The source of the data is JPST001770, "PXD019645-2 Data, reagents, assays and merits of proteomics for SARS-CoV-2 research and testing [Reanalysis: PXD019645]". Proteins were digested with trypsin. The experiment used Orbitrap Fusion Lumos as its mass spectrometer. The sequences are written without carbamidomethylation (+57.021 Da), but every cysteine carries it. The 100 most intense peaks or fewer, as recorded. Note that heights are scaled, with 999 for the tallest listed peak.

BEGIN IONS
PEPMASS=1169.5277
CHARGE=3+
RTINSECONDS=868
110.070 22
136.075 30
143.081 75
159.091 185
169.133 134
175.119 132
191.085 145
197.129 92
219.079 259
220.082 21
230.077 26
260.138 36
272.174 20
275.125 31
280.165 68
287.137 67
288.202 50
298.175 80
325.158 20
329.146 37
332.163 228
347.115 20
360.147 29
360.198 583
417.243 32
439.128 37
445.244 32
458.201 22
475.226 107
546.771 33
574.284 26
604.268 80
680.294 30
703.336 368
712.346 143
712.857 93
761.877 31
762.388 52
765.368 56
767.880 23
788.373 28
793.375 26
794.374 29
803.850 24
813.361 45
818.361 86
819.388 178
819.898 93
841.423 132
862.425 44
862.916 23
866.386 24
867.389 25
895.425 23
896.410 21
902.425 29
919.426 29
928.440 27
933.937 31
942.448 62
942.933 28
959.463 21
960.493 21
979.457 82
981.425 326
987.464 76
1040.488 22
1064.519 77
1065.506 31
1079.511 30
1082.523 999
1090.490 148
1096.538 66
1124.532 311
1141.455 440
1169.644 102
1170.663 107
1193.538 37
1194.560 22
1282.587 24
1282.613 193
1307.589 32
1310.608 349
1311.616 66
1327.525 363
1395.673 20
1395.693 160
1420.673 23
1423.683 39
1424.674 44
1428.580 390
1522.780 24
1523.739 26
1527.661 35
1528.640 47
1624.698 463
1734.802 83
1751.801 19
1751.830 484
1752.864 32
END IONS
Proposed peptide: SMLLNYQHHWIVDNMPVTWCYDVEDGQR
Confidence: 99%
Mods: only the fixed ones
Formula: C155H224N42O46S3
Calculated mass: 3505.5642 Da
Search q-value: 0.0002
Residues whose order the peaks leave open: S1-M2, N5-H8, G26-Q27
Assignments:
110.070	Imm-H
136.075	Imm-Y
159.091	Imm-W
169.133	PV-CO internal
175.119	y1
191.085	a2
197.129	PV internal
219.079	b2
220.082	b2 isotope
230.077	DN internal
275.125	HH internal
280.165	PVT-H2O internal
298.175	PVT internal
329.146	VDN internal
332.163	b3
347.115	WC internal
360.198	y3
439.128	CYD internal
445.244	b4
458.201	y4-NH3
475.226	y4
574.284	HHWI internal
604.268	y5
703.336	y6
712.346	b11++
761.877	b12++
803.850	y13-H2O++
818.361	y7
819.388	b13++
981.425	y8
987.464	b8
1096.538	a9
1124.532	b9
1141.455	y9
1282.613	a10
1310.608	b10
1311.616	b10 isotope
1327.525	y10
1395.693	a11
1423.683	b11
1428.580	y11
1527.661	y12
1624.698	y13
1734.802	b14-NH3
1751.830	b14